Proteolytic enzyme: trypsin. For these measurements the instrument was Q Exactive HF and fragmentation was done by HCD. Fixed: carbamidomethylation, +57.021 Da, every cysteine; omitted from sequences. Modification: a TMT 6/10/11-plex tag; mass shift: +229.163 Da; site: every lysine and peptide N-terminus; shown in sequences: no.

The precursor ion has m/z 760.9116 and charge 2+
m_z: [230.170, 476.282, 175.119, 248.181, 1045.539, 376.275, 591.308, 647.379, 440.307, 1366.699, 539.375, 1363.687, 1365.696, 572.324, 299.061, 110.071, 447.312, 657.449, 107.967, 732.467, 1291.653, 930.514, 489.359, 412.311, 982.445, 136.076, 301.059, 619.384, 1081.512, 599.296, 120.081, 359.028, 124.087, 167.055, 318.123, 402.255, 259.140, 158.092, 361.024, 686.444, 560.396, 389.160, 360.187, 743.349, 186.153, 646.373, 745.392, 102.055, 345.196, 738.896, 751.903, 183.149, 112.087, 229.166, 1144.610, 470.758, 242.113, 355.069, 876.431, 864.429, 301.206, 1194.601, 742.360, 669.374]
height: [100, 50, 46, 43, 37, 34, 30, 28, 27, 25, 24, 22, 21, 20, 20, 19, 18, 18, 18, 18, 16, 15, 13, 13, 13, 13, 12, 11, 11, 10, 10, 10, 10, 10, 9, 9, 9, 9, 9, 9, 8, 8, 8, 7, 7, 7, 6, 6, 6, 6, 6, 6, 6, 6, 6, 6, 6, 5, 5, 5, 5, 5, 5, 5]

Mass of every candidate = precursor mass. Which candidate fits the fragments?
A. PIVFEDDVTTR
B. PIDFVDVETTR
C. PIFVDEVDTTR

Choice A, PIVFEDDVTTR.

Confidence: secure
Marked peaks:
imm(E)	102.055
imm(R-NH3)	112.087
imm(F)	120.081
y(1)-NH3	158.092
y(1)	175.119
intact tag	230.170
y(2)-NH3	259.140
y(3)-NH3	360.187
a(2)	412.311
b(2)	440.307
y(4)	476.282
b(3)	539.375
y(5)	591.308
b(4)	686.444
parent-H2O++	751.903
b(6)	930.514
y(8)	982.445
b(7)	1045.539
y(9)	1081.512
b(8)	1144.610
y(10)	1194.601